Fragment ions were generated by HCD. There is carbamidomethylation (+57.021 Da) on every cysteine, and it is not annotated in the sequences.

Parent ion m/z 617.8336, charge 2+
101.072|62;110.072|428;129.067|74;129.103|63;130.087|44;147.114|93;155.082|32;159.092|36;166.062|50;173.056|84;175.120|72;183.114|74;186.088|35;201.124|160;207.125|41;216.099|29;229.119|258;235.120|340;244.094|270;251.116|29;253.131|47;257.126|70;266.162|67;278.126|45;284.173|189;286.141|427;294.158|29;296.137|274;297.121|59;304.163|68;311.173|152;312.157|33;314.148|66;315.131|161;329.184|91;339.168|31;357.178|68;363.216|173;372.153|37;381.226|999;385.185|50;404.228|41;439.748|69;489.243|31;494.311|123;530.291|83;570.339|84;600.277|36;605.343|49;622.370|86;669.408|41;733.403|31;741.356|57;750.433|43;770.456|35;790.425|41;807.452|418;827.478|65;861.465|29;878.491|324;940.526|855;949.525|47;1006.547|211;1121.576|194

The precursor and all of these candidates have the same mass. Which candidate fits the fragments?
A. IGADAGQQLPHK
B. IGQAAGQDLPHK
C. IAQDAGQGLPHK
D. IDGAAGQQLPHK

It's D: IDGAAGQQLPHK.

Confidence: secure
Fragment matches: Imm-Q (101.072), Imm-H (110.072), internal GA (129.067), y1-H2O+ (129.103), y1-NH3+ (130.087), y1+ (147.114), internal DG (173.056), internal GQ (186.088), a2+ (201.124), internal PH-CO (207.125), b2+ (229.119), internal PH (235.120), internal DGA (244.094), internal QQ (257.126), y2-H2O+ (266.162), y2+ (284.173), b3+ (286.141), internal GQQ (314.148), internal DGAA (315.131), a4+ (329.184), b4-H2O+ (339.168), b4+ (357.178), y3-H2O+ (363.216), y3+ (381.226), internal AGQQ (385.185), y7++ (404.228), y8++ (439.748), y4+ (494.311), y5-NH3+ (605.343), y5+ (622.370), y6-NH3+ (733.403), b8+ (741.356), y6+ (750.433), y7-NH3+ (790.425), y7+ (807.452), y8-NH3+ (861.465), y8+ (878.491), y9+ (949.525), y10+ (1006.547), y11+ (1121.576)